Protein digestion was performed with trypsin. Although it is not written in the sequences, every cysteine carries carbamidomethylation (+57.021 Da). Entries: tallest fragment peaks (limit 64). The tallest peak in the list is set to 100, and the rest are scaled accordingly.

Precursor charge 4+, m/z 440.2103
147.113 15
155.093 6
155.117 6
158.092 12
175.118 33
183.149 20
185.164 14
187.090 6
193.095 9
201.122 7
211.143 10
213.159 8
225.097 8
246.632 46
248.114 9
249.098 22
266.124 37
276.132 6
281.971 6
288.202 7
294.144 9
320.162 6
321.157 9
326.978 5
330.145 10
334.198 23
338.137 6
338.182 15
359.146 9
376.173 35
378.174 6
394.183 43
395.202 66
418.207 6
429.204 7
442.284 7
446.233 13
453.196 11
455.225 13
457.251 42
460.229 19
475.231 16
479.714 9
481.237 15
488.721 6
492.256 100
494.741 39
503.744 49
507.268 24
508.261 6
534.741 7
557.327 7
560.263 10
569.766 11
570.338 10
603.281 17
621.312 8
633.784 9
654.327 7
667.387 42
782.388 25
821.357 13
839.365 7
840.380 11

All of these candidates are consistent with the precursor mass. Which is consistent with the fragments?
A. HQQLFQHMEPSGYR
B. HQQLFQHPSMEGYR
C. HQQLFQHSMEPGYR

Selected: C, HQQLFQHSMEPGYR.

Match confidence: very high, 99%
Fragment assignments: y1-NH3 (158.092) | y1 (175.118) | internal HS (225.097) | y4++ (246.632) | b2-H2O (248.114) | b2-NH3 (249.098) | b2 (266.124) | internal FQ (276.132) | y2-NH3 (321.157) | y2 (338.182) | b3-H2O (376.173) | y3-NH3 (378.174) | b3 (394.183) | y3 (395.202) | b7++ (460.229) | y4-NH3 (475.231) | y8-H2O++ (479.714) | y8++ (488.721) | y4 (492.256) | b8-H2O++ (494.741) | b8++ (503.744) | b4 (507.268) | b9-H2O++ (560.263) | y5-H2O (603.281) | b10++ (633.784) | b5 (654.327) | b6 (782.388) | y7-H2O (821.357) | y7 (839.365)